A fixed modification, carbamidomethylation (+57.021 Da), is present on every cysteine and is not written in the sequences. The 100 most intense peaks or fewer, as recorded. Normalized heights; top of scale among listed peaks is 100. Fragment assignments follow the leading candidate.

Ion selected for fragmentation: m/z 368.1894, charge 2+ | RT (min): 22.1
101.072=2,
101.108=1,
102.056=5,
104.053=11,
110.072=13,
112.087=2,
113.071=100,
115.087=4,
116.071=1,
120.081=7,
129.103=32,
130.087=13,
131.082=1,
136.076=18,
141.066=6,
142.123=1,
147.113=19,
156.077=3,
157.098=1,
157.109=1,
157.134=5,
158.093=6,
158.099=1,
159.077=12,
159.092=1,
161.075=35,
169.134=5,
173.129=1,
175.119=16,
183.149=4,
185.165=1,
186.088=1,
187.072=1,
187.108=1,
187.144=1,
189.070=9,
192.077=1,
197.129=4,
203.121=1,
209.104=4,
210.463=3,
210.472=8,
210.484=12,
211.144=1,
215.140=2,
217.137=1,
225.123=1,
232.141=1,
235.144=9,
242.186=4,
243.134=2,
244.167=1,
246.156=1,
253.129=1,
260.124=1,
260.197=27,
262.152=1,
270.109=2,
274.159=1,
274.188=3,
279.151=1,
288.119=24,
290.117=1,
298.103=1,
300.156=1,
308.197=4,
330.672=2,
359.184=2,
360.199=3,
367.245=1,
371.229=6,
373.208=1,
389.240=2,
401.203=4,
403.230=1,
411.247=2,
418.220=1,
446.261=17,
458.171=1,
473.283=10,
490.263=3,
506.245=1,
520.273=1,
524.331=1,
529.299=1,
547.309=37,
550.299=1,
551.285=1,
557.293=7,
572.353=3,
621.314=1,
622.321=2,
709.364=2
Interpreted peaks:
147.113,y1
260.197,y2
389.240,y3
446.261,y4
547.309,y5
274.159,y5²⁺
189.070,b2
290.117,b3
129.103,y1-H2O
130.087,y1-NH3
242.186,y2-H2O
371.229,y3-H2O
529.299,y5-H2O
330.672,y6-H2O²⁺
458.171,b5-H2O
161.075,a2
359.184,precursor-H2O²⁺
270.109,internal-TGE-H2O
288.119,internal-TGE
300.156,internal-GEL
401.203,internal-TGEL
101.108,imm. K
102.056,imm. E
104.053,imm. M
Candidate peptides:
#1 GMTGELK, confident
PTMs: none
Formula: C30H54N8O11S
Monoisotopic mass: 734.3633 Da
Bond coverage: 5 of 6
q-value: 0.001
Precursor neutral mass: 734.364 Da

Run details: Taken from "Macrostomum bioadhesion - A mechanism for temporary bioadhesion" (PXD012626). The sample comes from Macrostomum lignano. Sample conditions: strain: DV1; material: tail tissue; extract: deglycosylated. The peptides result from digestion with trypsin. Fragmentation was carried out by HCD, with Q Exactive as the instrument.